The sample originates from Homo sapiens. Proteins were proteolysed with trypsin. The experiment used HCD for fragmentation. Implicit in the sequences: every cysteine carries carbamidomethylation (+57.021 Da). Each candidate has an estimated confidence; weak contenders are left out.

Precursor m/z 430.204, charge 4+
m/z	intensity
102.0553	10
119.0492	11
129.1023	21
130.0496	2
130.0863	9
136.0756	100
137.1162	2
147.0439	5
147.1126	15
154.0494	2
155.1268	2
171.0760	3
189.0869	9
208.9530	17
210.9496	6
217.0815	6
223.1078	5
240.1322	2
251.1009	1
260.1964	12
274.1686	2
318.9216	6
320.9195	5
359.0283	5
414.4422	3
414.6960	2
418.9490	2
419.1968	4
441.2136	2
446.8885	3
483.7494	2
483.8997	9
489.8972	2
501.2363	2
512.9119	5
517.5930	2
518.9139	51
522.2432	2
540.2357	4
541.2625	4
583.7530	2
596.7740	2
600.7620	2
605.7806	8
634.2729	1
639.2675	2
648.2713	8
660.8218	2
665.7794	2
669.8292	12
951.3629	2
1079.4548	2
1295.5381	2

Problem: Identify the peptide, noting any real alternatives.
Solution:
  YSQ(deam)KEDRYEEEIK [near certain]

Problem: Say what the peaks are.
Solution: y1 at 147.1126, y2 at 260.1964, y7++ at 483.7494, y8++ at 541.2625, y9++ at 605.7806, y10++ at 669.8292, y10+++ at 446.8885, y11+++ at 489.8972, y12+++ at 518.9139, b2 at 251.1009, b9++ at 600.7620, y1-H2O at 129.1023, y1-NH3 at 130.0863, y9-H2O++ at 596.7740, y10-H2O++ at 660.8218, a2 at 223.1078, SQ(deam)-CO internal at 189.0869, SQ(deam) internal at 217.0815, Imm-E at 102.0553, Imm-Y at 136.0756

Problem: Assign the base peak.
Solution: The signal at m/z 136.0756 is annotated Imm-Y: the immonium ion of tyrosine.

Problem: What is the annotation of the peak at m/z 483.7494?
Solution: Identity of m/z 483.7494: y7++ - the last 7 residues (RYEEEIK), charge 2+.

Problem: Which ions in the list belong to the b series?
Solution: b2 and b9.